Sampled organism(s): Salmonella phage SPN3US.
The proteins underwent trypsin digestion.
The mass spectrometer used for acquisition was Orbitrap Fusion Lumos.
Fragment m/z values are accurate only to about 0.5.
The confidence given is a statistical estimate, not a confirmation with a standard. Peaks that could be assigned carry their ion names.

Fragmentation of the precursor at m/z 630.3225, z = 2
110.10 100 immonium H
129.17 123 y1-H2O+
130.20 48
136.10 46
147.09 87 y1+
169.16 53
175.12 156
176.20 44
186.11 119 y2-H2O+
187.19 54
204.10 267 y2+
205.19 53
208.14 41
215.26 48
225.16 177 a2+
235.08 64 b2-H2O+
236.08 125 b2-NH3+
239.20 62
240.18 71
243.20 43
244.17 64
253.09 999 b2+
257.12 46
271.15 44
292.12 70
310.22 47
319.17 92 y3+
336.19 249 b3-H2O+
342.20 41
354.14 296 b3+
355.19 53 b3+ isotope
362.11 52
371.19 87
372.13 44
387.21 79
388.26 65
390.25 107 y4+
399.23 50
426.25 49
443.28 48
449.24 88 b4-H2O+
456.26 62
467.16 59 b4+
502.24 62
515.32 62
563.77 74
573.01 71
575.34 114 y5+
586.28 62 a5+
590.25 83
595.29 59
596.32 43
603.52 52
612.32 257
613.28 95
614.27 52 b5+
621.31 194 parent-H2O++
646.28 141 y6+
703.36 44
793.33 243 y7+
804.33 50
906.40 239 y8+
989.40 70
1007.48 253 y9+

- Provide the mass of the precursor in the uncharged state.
  Neutral mass: 1258.630 Da; formula: (m/z − 1.00728) × 2.

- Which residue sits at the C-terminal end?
  Lysine, K.

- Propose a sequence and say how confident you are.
  DHTLFAK(+57.02)ADGK
How sure: good, 90%

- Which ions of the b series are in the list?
  b2, b3, b4 and b5.